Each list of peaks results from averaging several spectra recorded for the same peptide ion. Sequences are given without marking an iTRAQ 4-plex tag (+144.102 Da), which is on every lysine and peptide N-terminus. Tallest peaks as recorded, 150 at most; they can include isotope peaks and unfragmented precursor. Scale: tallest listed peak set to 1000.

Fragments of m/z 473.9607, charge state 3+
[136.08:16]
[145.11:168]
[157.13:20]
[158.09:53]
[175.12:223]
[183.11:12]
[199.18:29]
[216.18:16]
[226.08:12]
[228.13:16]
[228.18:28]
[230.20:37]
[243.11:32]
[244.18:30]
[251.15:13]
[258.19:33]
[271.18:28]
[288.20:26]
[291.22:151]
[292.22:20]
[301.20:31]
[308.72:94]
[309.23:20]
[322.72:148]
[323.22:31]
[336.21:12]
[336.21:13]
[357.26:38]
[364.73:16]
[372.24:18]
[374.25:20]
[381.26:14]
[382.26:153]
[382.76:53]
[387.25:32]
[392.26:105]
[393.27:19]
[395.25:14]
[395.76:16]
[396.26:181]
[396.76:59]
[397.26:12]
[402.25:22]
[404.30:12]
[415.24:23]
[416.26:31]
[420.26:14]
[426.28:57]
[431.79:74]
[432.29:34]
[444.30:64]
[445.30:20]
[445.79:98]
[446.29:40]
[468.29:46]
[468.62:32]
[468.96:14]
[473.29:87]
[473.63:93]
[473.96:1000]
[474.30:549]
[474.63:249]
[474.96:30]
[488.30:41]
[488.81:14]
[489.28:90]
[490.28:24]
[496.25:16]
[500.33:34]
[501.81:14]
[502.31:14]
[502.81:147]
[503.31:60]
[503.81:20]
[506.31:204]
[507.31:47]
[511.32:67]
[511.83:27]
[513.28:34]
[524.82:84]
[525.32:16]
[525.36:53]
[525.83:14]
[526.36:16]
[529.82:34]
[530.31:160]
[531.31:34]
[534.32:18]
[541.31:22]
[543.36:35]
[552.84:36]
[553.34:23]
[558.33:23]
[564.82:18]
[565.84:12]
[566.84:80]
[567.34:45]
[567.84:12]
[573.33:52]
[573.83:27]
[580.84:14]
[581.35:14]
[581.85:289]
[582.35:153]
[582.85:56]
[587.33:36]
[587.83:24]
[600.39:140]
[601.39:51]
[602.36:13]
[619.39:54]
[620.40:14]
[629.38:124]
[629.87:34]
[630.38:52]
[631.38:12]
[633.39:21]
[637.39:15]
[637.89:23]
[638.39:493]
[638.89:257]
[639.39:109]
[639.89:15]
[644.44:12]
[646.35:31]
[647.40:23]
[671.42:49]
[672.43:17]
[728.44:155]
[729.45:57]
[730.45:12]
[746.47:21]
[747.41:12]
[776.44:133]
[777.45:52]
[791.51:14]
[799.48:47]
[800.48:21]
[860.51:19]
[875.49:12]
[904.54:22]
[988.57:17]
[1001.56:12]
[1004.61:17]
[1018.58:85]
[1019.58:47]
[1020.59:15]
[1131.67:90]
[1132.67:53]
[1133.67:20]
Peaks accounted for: cleaved tag = 145.11, y1-17 = 158.09, y1 = 175.12, a1 = 230.20, b1 = 258.19, y2-17 = 271.18, y2 = 288.20, b3^2 = 322.72, b3^2 M+1 = 323.22, b2 = 372.24, b4-18^2 = 387.25, b4^2 = 396.26, b4^2 M+1 = 396.76, b4^2 M+2 = 397.26, y3 = 416.26, b5^2 = 445.79, b5^2 M+1 = 446.29, parent-17^3 = 468.29, parent-17^3 M+1 = 468.62, parent-17^3 M+2 = 468.96, parent^3 = 473.96, parent^3 M+1 = 474.30, parent^3 M+2 = 474.63, parent^3 M+3 = 474.96, b6^2 = 502.81, b6^2 M+1 = 503.31, b6^2 M+2 = 503.81, y4-17 = 513.28, y7^2 = 524.82, y7^2 M+1 = 525.32, y7^2 M+2 = 525.83, y4 = 530.31, y4 M+1 = 531.31, int. NKF = 534.32, b7-17^2 = 558.33, b7^2 = 566.84, b7^2 M+1 = 567.34, b7^2 M+2 = 567.84, y8-17^2 = 573.33, y8-17^2 M+1 = 573.83, y8^2 = 581.85, y8^2 M+1 = 582.35, y8^2 M+2 = 582.85, y5 = 629.38, y5 M+1 = 630.38, y5 M+2 = 631.38, int. NKFV = 633.39, b3 = 644.44, y6 = 776.44, y6 M+1 = 777.45, b4 = 791.51, b6 = 1004.61
Ranked matches:
1. INKFVNQLR, 99%
Molecular formula: C59[13C]6H110N18[15N]2O15; Calculated mass: 1418.8602 Da; Order not shown by the fragments: none

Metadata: Organism: Plasmodium falciparum. Fragmentation was done with HCD.